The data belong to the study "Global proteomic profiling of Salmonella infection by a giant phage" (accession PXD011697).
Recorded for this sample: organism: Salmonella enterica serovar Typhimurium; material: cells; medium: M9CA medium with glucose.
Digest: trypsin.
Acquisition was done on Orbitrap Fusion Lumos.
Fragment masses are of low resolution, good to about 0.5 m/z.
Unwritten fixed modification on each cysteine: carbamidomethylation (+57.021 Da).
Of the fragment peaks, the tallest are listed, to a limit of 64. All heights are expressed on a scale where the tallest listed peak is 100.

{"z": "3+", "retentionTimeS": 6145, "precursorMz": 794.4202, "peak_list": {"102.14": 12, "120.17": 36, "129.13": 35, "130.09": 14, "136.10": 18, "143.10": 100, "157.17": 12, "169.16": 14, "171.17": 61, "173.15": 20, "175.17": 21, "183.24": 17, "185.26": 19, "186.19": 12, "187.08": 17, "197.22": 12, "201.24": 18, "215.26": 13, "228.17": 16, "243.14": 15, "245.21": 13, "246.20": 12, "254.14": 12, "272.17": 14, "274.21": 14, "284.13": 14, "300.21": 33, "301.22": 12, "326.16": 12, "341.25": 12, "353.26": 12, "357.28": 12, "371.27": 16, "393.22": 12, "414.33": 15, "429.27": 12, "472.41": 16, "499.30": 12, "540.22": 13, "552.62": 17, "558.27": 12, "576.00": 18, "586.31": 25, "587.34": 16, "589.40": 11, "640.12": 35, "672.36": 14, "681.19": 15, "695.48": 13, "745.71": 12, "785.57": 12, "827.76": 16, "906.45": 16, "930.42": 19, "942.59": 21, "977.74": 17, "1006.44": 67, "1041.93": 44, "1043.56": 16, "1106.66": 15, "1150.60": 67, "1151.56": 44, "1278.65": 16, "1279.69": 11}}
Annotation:
mz,ion
143.10,a2
1006.44,y18 2+
1150.60,y10
171.17,b2
1041.93,y19 2+
1151.56,y10 13C
120.17,imm. F
640.12,y11 2+
300.21,b3
175.17,y1
136.10,imm. Y
576.00,y10 2+
977.74,y17 2+
472.41,y4
228.17,y2-H2O
1278.65,y11
906.45,y8
827.76,y14 2+
371.27,b4
272.17,a3
672.36,y6
499.30,b6
353.26,b4-H2O
157.17,y1-H2O
246.20,y2
341.25,y3-H2O
1279.69,y11 13C
Proposed peptide: GLEAGANDYLVKPFSFAELLAR 0.99
Formula: C110H169N27O32 | Error: -1.6 ppm | Share of listed intensity explained: 57% | Observed mass: 2380.239 Da